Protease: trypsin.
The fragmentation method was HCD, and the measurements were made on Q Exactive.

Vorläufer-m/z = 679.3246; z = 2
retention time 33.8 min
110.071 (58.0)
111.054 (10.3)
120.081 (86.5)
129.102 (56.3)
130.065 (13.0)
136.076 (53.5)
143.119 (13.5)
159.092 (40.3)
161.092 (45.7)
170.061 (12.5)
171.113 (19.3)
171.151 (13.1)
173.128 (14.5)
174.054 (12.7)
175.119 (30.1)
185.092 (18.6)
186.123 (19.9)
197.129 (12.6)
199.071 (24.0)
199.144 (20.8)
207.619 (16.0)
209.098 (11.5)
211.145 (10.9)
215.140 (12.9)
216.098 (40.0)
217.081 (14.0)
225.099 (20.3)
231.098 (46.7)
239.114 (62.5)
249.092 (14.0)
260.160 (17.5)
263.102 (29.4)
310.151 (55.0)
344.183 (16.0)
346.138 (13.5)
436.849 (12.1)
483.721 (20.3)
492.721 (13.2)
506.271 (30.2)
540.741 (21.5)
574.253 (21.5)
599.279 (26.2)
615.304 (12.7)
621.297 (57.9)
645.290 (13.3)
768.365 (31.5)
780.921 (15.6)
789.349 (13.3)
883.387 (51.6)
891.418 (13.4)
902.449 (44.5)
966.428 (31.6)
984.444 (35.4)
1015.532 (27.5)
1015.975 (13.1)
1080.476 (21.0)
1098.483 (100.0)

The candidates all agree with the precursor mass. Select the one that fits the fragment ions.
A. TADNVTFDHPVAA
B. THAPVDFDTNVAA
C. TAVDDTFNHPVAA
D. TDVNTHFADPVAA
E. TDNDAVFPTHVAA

Candidate B, THAPVDFDTNVAA.

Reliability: 99%
Explained peaks: immonium H at 110.071 | immonium F at 120.081 | int. VA-CO at 143.119 | y2 at 161.092 | int. VA at 171.113 | int. PV at 197.129 | int. DT-H2O at 199.071 | int. TN at 216.098 | int. DT at 217.081 | b2 at 239.114 | y3 at 260.160 | int. DF at 263.102 | b3 at 310.151 | b9-H2O++ at 483.721 | b9++ at 492.721 | b5 at 506.271 | b10-H2O++ at 540.741 | int. PVDFD at 574.253 | b11++ at 599.279 | b6 at 621.297 | b7 at 768.365 | b8 at 883.387 | b9-H2O at 966.428 | b9 at 984.444 | b10-H2O at 1080.476 | b10 at 1098.483